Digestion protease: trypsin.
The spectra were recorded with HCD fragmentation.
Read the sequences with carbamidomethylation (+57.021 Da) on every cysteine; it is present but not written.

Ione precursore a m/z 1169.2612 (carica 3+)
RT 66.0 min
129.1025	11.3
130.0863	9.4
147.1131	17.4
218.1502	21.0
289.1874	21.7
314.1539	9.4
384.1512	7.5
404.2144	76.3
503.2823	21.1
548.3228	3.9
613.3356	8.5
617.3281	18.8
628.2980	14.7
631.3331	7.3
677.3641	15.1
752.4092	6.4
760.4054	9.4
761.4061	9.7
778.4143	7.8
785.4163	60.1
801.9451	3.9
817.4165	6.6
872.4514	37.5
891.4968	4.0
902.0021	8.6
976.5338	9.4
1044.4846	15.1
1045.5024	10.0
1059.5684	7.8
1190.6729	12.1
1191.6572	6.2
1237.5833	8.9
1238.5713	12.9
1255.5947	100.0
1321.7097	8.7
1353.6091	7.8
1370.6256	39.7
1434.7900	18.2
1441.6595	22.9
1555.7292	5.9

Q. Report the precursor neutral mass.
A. Multiplying (m/z − 1.00728) by 3 gives a neutral mass of 3504.762 Da.

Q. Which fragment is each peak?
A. 147.1131 is y1 +K; 218.1502 is y2 +A; 289.1874 is y3 +A; 404.2144 is y4 +D; 503.2823 is y5 +V; 617.3281 is y6 +N; 785.4163 is y8 +PA; 872.4514 is y9 +S; 1044.4846 is y11 +GD; 1255.5947 is y13 +PN; 628.2980 is y13^2; 1370.6256 is y14 +D; 1441.6595 is y15 +A; 976.5338 is b8; 1190.6729 is b10 +TI; 1321.7097 is b11 +M; 1434.7900 is b12 +I; 761.4061 is b13^2 +S; 129.1025 is y1-H2O; 130.0863 is y1-NH3; 1237.5833 is y13-H2O; 1238.5713 is y13-NH3; 1353.6091 is y14-NH3; 1059.5684 is b9-H2O; 752.4092 is b13-H2O^2; 801.9451 is b14-H2O^2; 902.0021 is b16-H2O^2; 384.1512 is internal DPNG; 548.3228 is internal PIHTV; 677.3641 is internal PIHTVE

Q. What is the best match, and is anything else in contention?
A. WLPIHTVETIMISVISMLADPNGDSPANVDAAK, 0.99

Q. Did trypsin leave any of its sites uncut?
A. None present.

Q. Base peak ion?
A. m/z 1255.5947 = y13; the last 13 residues (PNGDSPANVDAAK), charge 1+.

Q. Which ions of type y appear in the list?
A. y1, y2, y3, y4, y5, y6, y8, y9, y11, y13, y14 and y15.

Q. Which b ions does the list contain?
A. b8, b10, b11, b12 and b13.